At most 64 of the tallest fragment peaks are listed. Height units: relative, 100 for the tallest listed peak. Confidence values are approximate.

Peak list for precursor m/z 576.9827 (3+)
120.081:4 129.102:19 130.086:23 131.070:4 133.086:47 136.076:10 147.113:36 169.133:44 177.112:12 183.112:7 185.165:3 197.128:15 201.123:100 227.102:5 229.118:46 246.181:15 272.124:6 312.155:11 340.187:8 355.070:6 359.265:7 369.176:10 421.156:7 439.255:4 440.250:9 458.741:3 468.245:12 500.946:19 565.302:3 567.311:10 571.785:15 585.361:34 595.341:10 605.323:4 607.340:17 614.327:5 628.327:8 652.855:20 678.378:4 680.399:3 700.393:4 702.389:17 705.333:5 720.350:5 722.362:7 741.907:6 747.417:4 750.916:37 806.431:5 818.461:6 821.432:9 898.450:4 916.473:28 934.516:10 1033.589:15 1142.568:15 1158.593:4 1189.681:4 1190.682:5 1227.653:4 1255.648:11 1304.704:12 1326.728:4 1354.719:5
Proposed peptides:
  VEPVDGVVLVDPELVK with a sodium ion in place of a proton (+21.982 Da); the site is not settled | fairly confident, 90%
Protein match: S-arrestin (SAG, P08168); Protein positions: 38-53; Taxon: Bos taurus; Measured neutral mass: 1727.926 Da
Peak assignments: [(129.102, "y1-H2O"), (130.086, "y1-NH3"), (147.113, "y1"), (169.133, "int. PV-CO"), (197.128, "int. PV"), (201.123, "a2"), (227.102, "int. EP"), (229.118, "b2"), (246.181, "y2"), (272.124, "int. VDG"), (312.155, "int. PVD"), (340.187, "int. PEL"), (359.265, "y3"), (369.176, "int. PVDG"), (439.255, "int. PELV"), (468.245, "int. PVDGV"), (500.946, "y14+++"), (567.311, "int. PVDGVV"), (585.361, "y5"), (595.341, "y11++"), (652.855, "y12++"), (702.389, "y13++"), (705.333, "y6-NH3"), (722.362, "y6"), (741.907, "y14-H2O++"), (750.916, "y14++"), (806.431, "y15-H2O++"), (821.432, "y7"), (934.516, "y8"), (1033.589, "y9"), (1189.681, "y11"), (1190.682, "y11 isotope"), (1304.704, "y12")]

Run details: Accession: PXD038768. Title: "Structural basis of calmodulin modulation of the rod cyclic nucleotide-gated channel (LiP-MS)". The sample was prepared from Bos taurus. Enzymatic digestion was performed using trypsin. Note that the data were acquired on Orbitrap Exploris 480 with HCD fragmentation.